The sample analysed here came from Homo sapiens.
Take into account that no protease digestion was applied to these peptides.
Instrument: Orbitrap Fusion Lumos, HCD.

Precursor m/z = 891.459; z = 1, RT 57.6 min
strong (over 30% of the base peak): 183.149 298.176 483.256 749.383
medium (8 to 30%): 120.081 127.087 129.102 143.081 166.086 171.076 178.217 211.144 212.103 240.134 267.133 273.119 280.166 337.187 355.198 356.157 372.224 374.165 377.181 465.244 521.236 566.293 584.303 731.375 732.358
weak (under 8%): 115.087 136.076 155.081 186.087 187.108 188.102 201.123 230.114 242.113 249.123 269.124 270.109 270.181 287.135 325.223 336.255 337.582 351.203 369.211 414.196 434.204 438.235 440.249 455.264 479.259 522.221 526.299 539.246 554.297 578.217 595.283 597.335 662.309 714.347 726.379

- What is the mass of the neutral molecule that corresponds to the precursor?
  890.452 Da, found by subtracting 1.00728 from the m/z and multiplying the difference by 1.

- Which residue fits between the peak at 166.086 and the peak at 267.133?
  It works out to 101.047, which fits threonine (T) (residue mass 101.048).

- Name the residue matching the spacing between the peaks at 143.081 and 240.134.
  Peak-to-peak difference 97.053; matches proline (P), residue mass 97.053.

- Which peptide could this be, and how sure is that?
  {"AAPLSGQTF": "99%"}

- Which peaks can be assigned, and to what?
  a2 (115.087), imm. F (120.081), b2 (143.081), y1 (166.086), b3 (240.134), y2-H2O (249.123), y2 (267.133), internal-GQT-H2O (269.124), internal-SGQ (273.119), internal-PLS-H2O (280.166), internal-GQT (287.135), internal-PLS (298.176), internal-PLSG (355.198), internal-APLS (369.211), internal-SGQT (374.165), y3-H2O (377.181), y4-H2O (434.204), b5 (440.249), b6-H2O (479.259), internal-PLSGQ (483.256), y5-H2O (521.236), y5-NH3 (522.221), y5 (539.246), internal-PLSGQT (584.303), b8 (726.379), y7-H2O (731.375), y7-NH3 (732.358), y7 (749.383)

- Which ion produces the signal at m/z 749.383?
  m/z 749.383 is identified as y7, representing the last 7 residues (PLSGQTF), charge 1+.